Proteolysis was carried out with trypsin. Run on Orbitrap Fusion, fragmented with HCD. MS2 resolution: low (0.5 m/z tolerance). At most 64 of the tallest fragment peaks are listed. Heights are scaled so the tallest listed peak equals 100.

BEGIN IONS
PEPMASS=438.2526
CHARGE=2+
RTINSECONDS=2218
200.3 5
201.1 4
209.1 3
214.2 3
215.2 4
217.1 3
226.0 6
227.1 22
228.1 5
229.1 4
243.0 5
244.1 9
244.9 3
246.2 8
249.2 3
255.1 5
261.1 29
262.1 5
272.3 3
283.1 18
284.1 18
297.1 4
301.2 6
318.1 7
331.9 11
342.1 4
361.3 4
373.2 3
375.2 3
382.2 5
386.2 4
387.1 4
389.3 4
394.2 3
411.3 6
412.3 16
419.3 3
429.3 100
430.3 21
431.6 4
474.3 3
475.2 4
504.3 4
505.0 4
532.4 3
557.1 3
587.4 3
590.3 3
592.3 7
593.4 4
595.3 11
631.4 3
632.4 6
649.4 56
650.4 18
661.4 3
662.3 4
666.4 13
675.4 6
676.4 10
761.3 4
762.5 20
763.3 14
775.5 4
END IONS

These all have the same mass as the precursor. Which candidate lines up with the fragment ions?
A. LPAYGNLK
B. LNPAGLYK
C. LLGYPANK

C - LLGYPANK. Totals of matched b and y ions: 2 for A, 2 for B and 10 for C.

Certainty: 0.99
Labelled peaks:
  209.1 b2-H2O
  227.1 b2
  244.1 y2-NH3
  261.1 y2
  412.3 y4-NH3
  592.3 y5
  649.4 y6
  650.4 y6 M+1
  762.5 y7